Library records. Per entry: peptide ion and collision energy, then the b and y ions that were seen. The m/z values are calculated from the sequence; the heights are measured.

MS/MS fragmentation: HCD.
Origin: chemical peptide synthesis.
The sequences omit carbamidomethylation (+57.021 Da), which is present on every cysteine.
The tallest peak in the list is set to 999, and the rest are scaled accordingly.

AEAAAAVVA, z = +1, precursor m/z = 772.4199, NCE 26
189.123 32 y2
201.087 37 b2
272.124 152 b3
288.192 10 y3
343.161 202 b4
359.229 14 y4
414.198 411 b5
430.266 13 y5
485.235 999 b6
501.303 5 y6
572.340 3 y7
584.304 934 b7
683.372 157 b8

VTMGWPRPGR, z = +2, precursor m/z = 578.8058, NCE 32
175.119 999 y1
201.123 410 b2
291.677 225 y5++
329.193 403 y3
384.717 140 y6++
389.185 200 b4
413.228 262 y7++
478.748 392 y8++
529.272 611 y9++
575.265 91 b5
582.347 575 y5
828.419 194 b7
956.488 164 y8
982.493 273 b9

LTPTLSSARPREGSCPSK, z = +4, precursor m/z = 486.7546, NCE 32
147.113 63 y1
215.139 165 b2
234.145 10 y2
331.198 26 y3
473.565 20 y13+++
509.243 7 y9++
511.260 109 y14+++
544.942 313 y15+++
577.293 999 y16+++
587.293 9 y10++
599.969 7 b17+++
610.976 48 y17+++
622.812 7 y11++
666.328 20 y12++
709.844 91 y13++
766.386 141 y14++
816.910 184 y15++

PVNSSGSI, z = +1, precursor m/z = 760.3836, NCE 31
132.102 31 y1
197.128 524 b2
219.134 78 y2
276.155 46 y3
311.171 999 b3
363.187 91 y4
398.203 354 b4
450.219 124 y5
485.235 180 b5
542.257 67 b6
564.262 138 y6
629.289 158 b7
663.331 26 y7

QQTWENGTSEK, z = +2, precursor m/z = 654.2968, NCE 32
147.113 305 y1
257.124 105 b2
276.155 137 y2
358.172 82 b3
363.187 174 y3
521.257 276 y5
635.299 467 y6
764.342 999 y7
950.421 473 y8
1051.469 973 y9

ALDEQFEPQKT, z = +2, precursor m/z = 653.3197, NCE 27
120.066 21 y1
185.128 291 b2
248.160 292 y2
300.155 238 b3
376.219 33 y3
429.198 112 b4
439.224 19 y7++
473.272 999 y4
503.746 5 y8++
557.257 116 b5
561.259 18 y9++
593.791 12 b10++
602.314 174 y5
617.801 34 y10++
704.325 107 b6
749.383 264 y6
833.368 187 b7
877.441 147 y7
930.420 10 b8
1006.484 145 y8
1058.479 71 b9
1121.511 484 y9
1186.574 4 b10
1234.595 8 y10

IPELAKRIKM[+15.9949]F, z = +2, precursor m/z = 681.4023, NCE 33
166.086 18 y1
211.144 62 b2
313.122 77 y2
340.187 153 b3
441.217 26 y3
453.271 29 b4
455.271 4 y7++
461.298 5 b8++
511.813 69 y8++
524.308 17 b5
525.345 59 b9++
554.301 10 y4
576.334 72 y9++
598.863 30 b10++
624.860 999 y10++
652.403 10 b6
710.402 39 y5
808.504 28 b7
838.497 63 y6
909.534 110 y7
921.588 15 b8
1022.618 94 y8
1049.683 41 b9
1151.661 96 y9
1248.713 47 y10

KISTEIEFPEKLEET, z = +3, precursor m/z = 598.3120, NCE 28
120.066 338 y1
242.186 35 b2
249.108 29 y2
280.158 8 b5++
329.218 21 b3
336.700 28 b6++
378.151 9 y3
401.221 78 b7++
423.216 999 y7++
430.266 17 b4
474.755 12 b8++
491.235 8 y4
496.750 205 y8++
523.282 20 b9++
559.309 309 b5
561.272 11 y9++
619.330 71 y5
651.851 9 b11++
672.393 320 b6
708.393 48 b12++
748.372 83 y6
772.914 85 b13++
801.435 774 b7
837.435 85 b14++
845.425 661 y7
948.504 205 b8
992.494 98 y8
1045.556 4 b9
1121.536 15 y9
1174.599 13 b10

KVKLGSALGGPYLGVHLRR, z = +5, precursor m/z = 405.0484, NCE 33
175.119 210 y1
222.656 3 y3++
228.171 26 b2
246.489 4 y6+++
284.184 11 y7+++
291.185 114 y4++
331.220 15 y2
340.719 55 y5++
342.724 28 b7++
356.266 6 b3
369.230 999 y6++
370.889 59 y9+++
391.233 16 b12+++
399.266 15 b8++
425.772 944 y7++
427.777 25 b9++
444.304 31 y3
456.287 135 b10++
499.288 22 y14+++
504.814 31 b11++
507.304 565 y8++
526.371 12 b5
555.830 45 y9++
564.338 83 b17+++
581.363 56 y4
586.345 12 b12++
612.852 22 y11++
680.431 5 y5
737.453 11 y6
797.524 8 b8
911.567 53 b10

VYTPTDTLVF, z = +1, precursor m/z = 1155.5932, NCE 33
263.139 999 b2
265.155 150 y2
364.187 670 b3
461.239 127 b4
677.314 318 b6
778.362 387 b7
792.414 827 y7
891.446 520 b8
893.461 131 y8
990.514 88 b9

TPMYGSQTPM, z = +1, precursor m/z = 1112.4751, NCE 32
199.108 373 b2
247.111 999 y2
330.148 688 b3
348.159 246 y3
493.212 523 b4
550.233 197 b5
637.265 135 b6
765.324 374 b7
866.371 177 b8

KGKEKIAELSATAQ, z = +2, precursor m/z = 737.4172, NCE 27
147.076 519 y1
186.124 45 b2
218.114 284 y2
319.161 173 y3
390.198 53 y4
477.230 73 y5
571.356 59 b5
578.340 146 b11++
628.864 522 b12++
664.383 999 b13++
673.370 80 y13++
684.440 104 b6
719.357 67 y7
755.477 131 b7
884.520 156 b8
997.604 199 b9
1031.573 83 y10
1084.636 70 b10
1155.673 259 b11
1256.721 162 b12
1327.758 180 b13

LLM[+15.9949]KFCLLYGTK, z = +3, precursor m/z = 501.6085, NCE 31
147.113 175 y1
227.175 212 b2
234.626 15 y4++
248.160 95 y2
291.168 17 y5++
305.182 295 y3
374.211 27 b3
405.206 63 b6++
461.748 28 b7++
468.245 495 y4
518.290 14 b8++
565.307 300 y9++
581.329 291 y5
628.333 16 b10++
638.825 999 y10++
649.374 21 b5
694.413 157 y6
695.367 569 y11++
809.405 100 b6
854.444 195 y7
922.489 65 b7
1001.512 314 y8
1035.573 14 b8
1129.607 134 y9

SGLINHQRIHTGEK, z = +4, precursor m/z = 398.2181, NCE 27
145.061 214 b2
147.113 155 y1
217.616 10 y4++
258.145 100 b3
276.155 19 y2
286.145 10 y5++
333.177 86 y3
342.687 7 y6++
369.200 94 y9+++
371.229 10 b4
386.216 8 b10+++
407.215 276 y10+++
419.899 6 b11+++
420.738 62 y7++
434.225 169 y4
438.906 115 b12+++
444.909 746 y11+++
453.749 10 b8++
481.920 14 b13+++
482.604 579 y12+++
484.767 339 y8++
485.272 108 b5
501.611 893 y13+++
553.297 416 y9++
571.283 63 y5
578.820 15 b10++
610.318 999 y10++
657.855 109 b12++
666.860 586 y11++
684.367 18 y6
968.527 26 y8